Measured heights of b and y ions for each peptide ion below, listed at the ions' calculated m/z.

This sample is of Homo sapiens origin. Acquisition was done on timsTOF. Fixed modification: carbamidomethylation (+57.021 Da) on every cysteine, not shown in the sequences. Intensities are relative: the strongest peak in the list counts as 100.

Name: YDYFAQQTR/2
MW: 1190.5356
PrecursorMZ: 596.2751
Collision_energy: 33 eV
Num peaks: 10
276.1666 8 y2
279.0975 43 b2
404.2252 46 y3
442.1609 30 b3
532.2838 100 y4
603.3209 83 y5
750.3893 61 y6
913.4526 5 y7
916.3835 43 b7
1028.4796 55 y8

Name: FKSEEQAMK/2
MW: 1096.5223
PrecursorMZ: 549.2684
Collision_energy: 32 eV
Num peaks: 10
349.1904 61 y3
477.2490 39 y4
492.2453 66 b4
606.2916 44 y5
621.2878 51 b5
735.3342 27 y6
749.3464 36 b6
820.3835 46 b7
822.3662 100 y7
950.4612 37 y8

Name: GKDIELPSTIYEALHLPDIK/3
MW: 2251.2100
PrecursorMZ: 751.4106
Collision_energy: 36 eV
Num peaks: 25
186.1237 54 b2
260.1969 54 y2
301.1506 57 b3
361.7134 67 y6²⁺
472.2766 100 y4
543.2773 63 b5
585.3607 47 y5
656.3614 94 b6
656.3690 70 y11²⁺
722.4196 82 y6
798.9352 77 y14²⁺
834.4356 73 b15²⁺
835.5036 38 y7
840.4462 48 b8
855.4772 43 y15²⁺
890.9776 58 b16²⁺
906.5407 18 y8
919.9985 69 y16²⁺
941.4938 34 b9
976.5406 24 y17²⁺
997.0175 54 b18²⁺
1034.0541 41 y18²⁺
1035.5834 45 y9
1198.6466 34 y10
1417.7209 8 b13

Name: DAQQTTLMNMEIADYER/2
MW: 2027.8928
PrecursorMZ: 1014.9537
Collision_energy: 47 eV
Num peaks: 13
304.1616 100 y2
315.1299 87 b3
443.1885 33 b4
467.2249 40 y3
653.2889 49 y5
758.3679 25 b7
766.3730 39 y6
889.4084 23 b8
895.4156 46 y7
1026.4561 50 y8
1140.4990 73 y9
1271.5394 48 y10
1384.6235 38 y11

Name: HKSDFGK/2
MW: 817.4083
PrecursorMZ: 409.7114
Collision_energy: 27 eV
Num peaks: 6
351.2027 71 y3
466.2296 100 y4
468.2201 55 b4
553.2617 92 y5
672.3100 75 b6
681.3566 31 y6

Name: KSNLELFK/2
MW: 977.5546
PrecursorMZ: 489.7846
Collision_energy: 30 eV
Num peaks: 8
407.2653 44 y3
443.2613 31 b4
572.3038 100 b5
649.3920 65 y5
685.3879 60 b6
763.4349 48 y6
832.4564 25 b7
850.4669 46 y7

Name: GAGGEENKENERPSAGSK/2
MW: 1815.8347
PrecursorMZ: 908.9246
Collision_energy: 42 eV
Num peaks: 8
449.2354 80 y5
501.1940 49 b6
546.2882 46 y6
615.2369 35 b7
831.4319 37 y8
945.4749 100 y9
1074.5175 74 y10
1202.6124 81 y11

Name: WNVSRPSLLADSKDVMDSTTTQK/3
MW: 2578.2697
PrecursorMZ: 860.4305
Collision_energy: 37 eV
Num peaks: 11
275.1714 55 y2
578.3144 100 y5
665.3464 57 y6
727.8912 89 b13²⁺
780.3734 95 y7
785.4046 68 b14²⁺
834.9388 63 b15²⁺
876.9379 57 y16²⁺
911.4139 74 y8
1053.5840 29 b9
1125.5093 22 y10

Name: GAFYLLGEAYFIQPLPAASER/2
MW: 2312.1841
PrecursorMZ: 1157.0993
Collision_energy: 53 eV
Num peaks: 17
304.1616 57 y2
391.1936 100 y3
439.1976 86 b4
533.2678 99 y5
552.2817 83 b5
630.3206 51 y6
665.3657 19 b6
722.3872 41 b7
840.4574 52 y8
851.4298 64 b8
922.4669 49 b9
968.5160 49 y9
1081.6000 11 y10
1228.6685 83 y11
1232.5986 22 b11
1345.6827 43 b12
1391.7318 50 y12

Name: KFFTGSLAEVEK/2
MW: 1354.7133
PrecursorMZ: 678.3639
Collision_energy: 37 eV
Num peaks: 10
423.2391 12 b3
524.2867 100 b4
575.3035 95 y5
781.4243 46 b7
832.4411 81 y8
852.4614 82 b8
933.4888 91 y9
1080.5571 51 y10
1080.5724 44 b10
1227.6256 64 y11

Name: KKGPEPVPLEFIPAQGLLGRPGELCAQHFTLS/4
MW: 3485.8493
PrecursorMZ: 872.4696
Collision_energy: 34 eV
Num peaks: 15
538.3110 44 b10²⁺
611.8452 59 b11²⁺
668.3872 100 b12²⁺
736.4352 22 b7
843.4250 33 y15²⁺
928.4778 16 y17²⁺
946.5720 33 b9
992.5071 34 y18²⁺
1028.0256 20 y19²⁺
1076.5193 62 y9
1076.5520 66 y20²⁺
1133.0941 36 y21²⁺
1206.6283 35 y22²⁺
1271.1495 11 y23²⁺
1335.7671 18 b12